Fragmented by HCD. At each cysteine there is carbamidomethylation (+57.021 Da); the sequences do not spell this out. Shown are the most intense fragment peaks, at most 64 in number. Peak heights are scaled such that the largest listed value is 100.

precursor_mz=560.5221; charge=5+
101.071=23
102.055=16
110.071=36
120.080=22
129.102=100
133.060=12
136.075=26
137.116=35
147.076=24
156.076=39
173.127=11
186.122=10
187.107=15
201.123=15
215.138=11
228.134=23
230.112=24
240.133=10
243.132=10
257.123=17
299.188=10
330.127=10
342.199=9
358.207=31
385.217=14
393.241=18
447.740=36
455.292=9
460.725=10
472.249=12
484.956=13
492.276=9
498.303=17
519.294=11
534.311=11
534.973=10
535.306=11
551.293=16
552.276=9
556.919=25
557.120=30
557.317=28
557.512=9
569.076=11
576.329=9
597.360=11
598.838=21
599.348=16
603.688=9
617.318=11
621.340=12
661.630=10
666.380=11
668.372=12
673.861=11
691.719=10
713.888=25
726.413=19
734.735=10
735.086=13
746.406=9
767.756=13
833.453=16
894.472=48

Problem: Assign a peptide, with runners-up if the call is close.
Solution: LRKQAEKNVEKKIDKYTEVLKTH (almost certain, 99%)

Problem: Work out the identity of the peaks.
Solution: 101.07 is imm(Q) | 102.06 is imm(E) | 110.07 is imm(H) | 136.08 is imm(Y) | 156.08 is y1 | 257.12 is y2 | 299.19 is y5(2+) | 342.20 is EVL internal | 385.22 is y3 | 484.96 is b12(3+) | 492.28 is y12(3+) | 498.30 is y4 | 534.31 is b9(2+) | 534.97 is y13(3+) | 535.31 is y13(3+) iso1 | 551.29 is y9-NH3(2+) | 556.92 is parent-H2O(5+) | 557.12 is parent-NH3(5+) | 557.32 is parent-NH3(5+) iso1 | 597.36 is y5 | 598.84 is b10(2+) | 603.69 is b15(3+) | 617.32 is y10(2+) | 673.86 is y11(2+) | 691.72 is b17(3+) | 726.41 is b6 | 734.74 is b18(3+) | 767.76 is b19(3+)

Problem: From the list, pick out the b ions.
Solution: b6, b9, b10, b12, b15, b17, b18 and b19.

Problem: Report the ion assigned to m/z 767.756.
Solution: m/z 767.756 is b19(3+): the first 19 residues (LRKQAEKNVEKKIDKYTEV), charge 3+.

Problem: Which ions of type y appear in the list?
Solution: y1, y2, y3, y4, y5, y10, y11, y12 and y13.

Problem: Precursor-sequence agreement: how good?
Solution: By calculation the m/z is 560.5236, which means an error of -2.6 ppm.